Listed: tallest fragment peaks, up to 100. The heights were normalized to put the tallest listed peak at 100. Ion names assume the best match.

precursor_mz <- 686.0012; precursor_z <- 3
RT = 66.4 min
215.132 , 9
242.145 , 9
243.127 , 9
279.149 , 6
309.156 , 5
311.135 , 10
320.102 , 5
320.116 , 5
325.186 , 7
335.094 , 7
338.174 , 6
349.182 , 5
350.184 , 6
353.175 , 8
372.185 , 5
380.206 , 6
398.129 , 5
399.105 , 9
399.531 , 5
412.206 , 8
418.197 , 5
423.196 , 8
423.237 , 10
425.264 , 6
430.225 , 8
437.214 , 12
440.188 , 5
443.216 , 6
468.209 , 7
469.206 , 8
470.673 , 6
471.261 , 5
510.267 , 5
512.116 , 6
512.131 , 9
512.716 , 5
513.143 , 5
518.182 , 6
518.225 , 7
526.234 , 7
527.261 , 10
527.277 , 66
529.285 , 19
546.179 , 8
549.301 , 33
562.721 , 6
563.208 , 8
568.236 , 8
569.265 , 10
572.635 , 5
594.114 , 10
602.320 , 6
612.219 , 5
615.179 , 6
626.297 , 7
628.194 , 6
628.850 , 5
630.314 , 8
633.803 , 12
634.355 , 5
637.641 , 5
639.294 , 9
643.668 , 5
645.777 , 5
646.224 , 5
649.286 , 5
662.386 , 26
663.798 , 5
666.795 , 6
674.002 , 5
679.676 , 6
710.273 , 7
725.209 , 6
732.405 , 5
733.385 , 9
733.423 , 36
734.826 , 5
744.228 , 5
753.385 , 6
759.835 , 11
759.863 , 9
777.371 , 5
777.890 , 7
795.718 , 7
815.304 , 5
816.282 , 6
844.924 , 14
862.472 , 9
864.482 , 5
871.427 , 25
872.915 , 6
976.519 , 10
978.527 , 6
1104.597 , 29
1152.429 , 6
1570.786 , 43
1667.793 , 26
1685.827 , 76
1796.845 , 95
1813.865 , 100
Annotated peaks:
mz,ion
353.175,b3-H2O
372.185,int(KNE)
423.237,int(FFK)
468.209,b4-H2O
549.301,y5
662.386,y6
733.423,y7
777.371,y14-NH3(2+)
862.472,y8
872.915,b16-H2O(2+)
976.519,y9
1104.597,y10
1570.786,y14
1667.793,y15-H2O
1685.827,y15
1796.845,y16-NH3
1813.865,y16
Top hit: EIQDGDFFKNEALLAAM(ox)K
Assignment confidence: 99%
Other candidates: none
Mods: oxidation on M17
Molecular formula: C91H142N22O30S
Error: -8.0 ppm
Explained intensity: 45%
Bonds covered: 9 of 17
Precursor neutral mass: 2054.982 Da
Residues whose order the peaks leave open: E1-I2, G5-F8, L14-K18

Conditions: enzyme=trypsin.